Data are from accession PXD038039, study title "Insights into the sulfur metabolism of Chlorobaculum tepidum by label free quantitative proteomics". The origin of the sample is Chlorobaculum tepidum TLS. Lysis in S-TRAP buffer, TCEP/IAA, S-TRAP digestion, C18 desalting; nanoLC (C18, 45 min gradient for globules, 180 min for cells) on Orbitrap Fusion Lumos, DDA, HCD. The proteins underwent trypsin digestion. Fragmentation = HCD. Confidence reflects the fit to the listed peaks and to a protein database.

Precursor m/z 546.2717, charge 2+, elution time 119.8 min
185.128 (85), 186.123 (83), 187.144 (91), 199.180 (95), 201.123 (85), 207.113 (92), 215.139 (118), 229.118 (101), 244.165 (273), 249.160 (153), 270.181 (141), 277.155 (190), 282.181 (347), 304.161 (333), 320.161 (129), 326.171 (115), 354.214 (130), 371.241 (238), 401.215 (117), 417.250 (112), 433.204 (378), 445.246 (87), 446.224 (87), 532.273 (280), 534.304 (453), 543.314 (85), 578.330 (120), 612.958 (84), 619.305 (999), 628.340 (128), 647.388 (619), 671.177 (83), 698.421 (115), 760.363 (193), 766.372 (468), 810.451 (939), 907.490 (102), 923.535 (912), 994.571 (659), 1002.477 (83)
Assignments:
y2+	304.161
y3+	433.204
y4+	532.273
y5+	619.305
y6+	766.372
b3+	326.171
Best candidate: [Gln->pyro-Glu]-QTLFSVEER
Probability: 99%
Modified residues: cyclisation to pyroglutamate on the N-terminus
Calculated mass: 1090.5295 Da
Mass error: -0.6 ppm
Bond coverage: 5 of 8
Protein: Phosphopantetheine adenylyltransferase (coaD, Q8KDS9)
Residues: 43-51
Taxon: Chlorobaculum tepidum
Measured neutral mass: 1090.529 Da